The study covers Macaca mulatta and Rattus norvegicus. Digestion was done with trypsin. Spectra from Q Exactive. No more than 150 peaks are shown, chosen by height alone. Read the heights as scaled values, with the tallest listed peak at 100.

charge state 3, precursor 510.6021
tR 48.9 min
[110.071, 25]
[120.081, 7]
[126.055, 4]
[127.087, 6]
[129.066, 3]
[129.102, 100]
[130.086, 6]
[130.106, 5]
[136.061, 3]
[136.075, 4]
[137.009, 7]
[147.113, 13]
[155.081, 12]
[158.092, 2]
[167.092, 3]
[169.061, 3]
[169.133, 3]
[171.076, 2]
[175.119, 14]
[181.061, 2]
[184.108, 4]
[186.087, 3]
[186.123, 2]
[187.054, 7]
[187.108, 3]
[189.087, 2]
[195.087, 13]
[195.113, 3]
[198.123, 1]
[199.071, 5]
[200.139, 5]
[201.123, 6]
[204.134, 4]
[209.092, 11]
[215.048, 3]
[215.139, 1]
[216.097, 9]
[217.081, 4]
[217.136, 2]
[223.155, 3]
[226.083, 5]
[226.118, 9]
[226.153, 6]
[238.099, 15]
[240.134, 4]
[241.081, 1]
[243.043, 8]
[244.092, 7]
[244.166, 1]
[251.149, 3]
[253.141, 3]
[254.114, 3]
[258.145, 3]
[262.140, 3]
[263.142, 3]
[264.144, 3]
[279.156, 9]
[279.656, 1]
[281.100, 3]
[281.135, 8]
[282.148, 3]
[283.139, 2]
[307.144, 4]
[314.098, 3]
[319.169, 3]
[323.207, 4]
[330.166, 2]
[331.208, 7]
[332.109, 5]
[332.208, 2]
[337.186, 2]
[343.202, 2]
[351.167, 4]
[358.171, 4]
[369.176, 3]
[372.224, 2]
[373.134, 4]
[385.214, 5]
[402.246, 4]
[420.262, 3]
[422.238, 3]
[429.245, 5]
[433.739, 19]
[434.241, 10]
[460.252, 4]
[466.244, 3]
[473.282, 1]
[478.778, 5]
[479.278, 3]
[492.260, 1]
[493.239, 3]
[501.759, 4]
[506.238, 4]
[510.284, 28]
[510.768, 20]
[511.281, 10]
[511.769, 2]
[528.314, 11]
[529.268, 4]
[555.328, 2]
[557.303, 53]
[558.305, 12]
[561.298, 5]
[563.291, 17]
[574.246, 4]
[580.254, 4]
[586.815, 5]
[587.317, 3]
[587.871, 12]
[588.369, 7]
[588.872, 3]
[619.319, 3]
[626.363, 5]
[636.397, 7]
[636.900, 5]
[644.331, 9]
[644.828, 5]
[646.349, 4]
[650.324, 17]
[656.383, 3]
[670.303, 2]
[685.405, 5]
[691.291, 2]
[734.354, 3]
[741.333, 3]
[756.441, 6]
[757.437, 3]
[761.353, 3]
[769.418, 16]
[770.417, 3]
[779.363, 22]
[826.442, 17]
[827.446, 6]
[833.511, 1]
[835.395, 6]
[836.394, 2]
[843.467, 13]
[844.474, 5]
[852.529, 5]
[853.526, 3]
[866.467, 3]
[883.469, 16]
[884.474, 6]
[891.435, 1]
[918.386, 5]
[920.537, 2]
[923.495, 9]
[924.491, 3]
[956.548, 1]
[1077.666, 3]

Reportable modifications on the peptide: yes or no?
No reportable modification.

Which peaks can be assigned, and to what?
m/z 175.12: y1
m/z 331.21: y3
m/z 460.25: y4
m/z 557.30: y5
m/z 279.16: y5(2+)
m/z 685.41: y6
m/z 343.20: y6(2+)
m/z 756.44: y7
m/z 843.47: y8
m/z 422.24: y8(2+)
m/z 956.55: y9
m/z 478.78: y9(2+)
m/z 586.82: y11(2+)
m/z 644.33: y12(2+)
m/z 358.17: b3
m/z 574.25: b5
m/z 158.09: y1-NH3
m/z 826.44: y8-NH3
m/z 226.12: b2-NH3
m/z 171.08: b3-NH3(2+)
m/z 670.30: b6-NH3
m/z 314.10: internal-DTD-H2O
m/z 330.17: internal-TDI
m/z 332.11: internal-DTD
m/z 279.66: y5(2+) 13C
m/z 332.21: y3 13C
m/z 479.28: y9(2+) 13C
m/z 558.31: y5 13C
m/z 587.32: y11(2+) 13C
m/z 644.83: y12(2+) 13C
m/z 827.45: y8-NH3 13C
m/z 844.47: y8 13C

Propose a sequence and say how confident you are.
NKDTDISAKPEGVR (prob. 0.99)

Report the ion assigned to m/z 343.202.
Identity of m/z 343.202: y6(2+) - the last 6 residues (KPEGVR), charge 2+.